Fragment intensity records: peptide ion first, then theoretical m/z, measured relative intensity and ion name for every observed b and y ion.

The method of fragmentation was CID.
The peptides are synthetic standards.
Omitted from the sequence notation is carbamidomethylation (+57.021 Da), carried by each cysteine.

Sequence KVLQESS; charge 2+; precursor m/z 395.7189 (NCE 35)
193.082	180 (y2+),
228.171	139 (b2+),
235.160	17 (b4++),
299.682	40 (b5++),
322.124	409 (y3+),
341.255	538 (b3+),
343.198	378 (b6++),
450.183	473 (y4+),
469.313	534 (b4+),
563.267	215 (y5+),
598.356	538 (b5+),
662.336	25 (y6+),
685.388	1000 (b6+)

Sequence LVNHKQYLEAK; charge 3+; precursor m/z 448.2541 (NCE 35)
147.113	19 (y1+),
213.160	132 (b2+),
218.150	397 (y2+),
296.682	14 (b5++),
312.174	20 (y5++),
327.203	17 (b3+),
347.193	31 (y3+),
360.711	37 (b6++),
376.203	29 (y6++),
440.250	107 (y7++),
460.277	81 (y4+),
464.262	14 (b4+),
508.780	100 (y8++),
563.306	561 (b9++),
565.801	1000 (y9++),
592.357	77 (b5+),
598.825	115 (b10++),
615.336	278 (y10++),
623.340	123 (y5+),
720.415	15 (b6+),
751.398	22 (y6+),
879.493	37 (y7+),
883.478	14 (b7+)

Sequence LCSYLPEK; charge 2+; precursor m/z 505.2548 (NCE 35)
147.113	2 (y1+),
274.122	253 (b2+),
276.155	5 (y2+),
325.181	1 (y5++),
361.154	30 (b3+),
368.697	1 (y6++),
373.208	169 (y3+),
448.713	123 (y7++),
486.292	50 (y4+),
524.217	18 (b4+),
637.301	58 (b5+),
649.356	87 (y5+),
734.354	4 (b6+),
736.388	1000 (y6+),
863.397	19 (b7+),
896.418	77 (y7+)

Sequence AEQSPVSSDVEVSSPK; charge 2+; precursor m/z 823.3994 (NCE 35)
244.166	21 (y2+),
329.146	55 (b3+),
331.198	74 (y3+),
416.178	186 (b4+),
418.230	116 (y4+),
474.238	2 (y9++),
513.230	14 (b5+),
517.298	76 (y5+),
567.288	6 (y11++),
612.299	114 (b6+),
615.814	145 (y12++),
646.341	99 (y6+),
659.330	95 (y13++),
699.331	80 (b7+),
723.360	343 (y14++),
745.409	55 (y7+),
786.363	39 (b8+),
787.881	41 (y15++),
860.436	131 (y8+),
901.390	35 (b9+),
947.468	240 (y9+),
1000.458	45 (b10+),
1034.500	410 (y10+),
1129.501	46 (b11+),
1133.568	60 (y11+),
1228.569	122 (b12+),
1230.621	1000 (y12+),
1315.601	74 (b13+),
1317.653	323 (y13+),
1402.633	33 (b14+),
1445.712	14 (y14+),
1499.686	2 (b15+)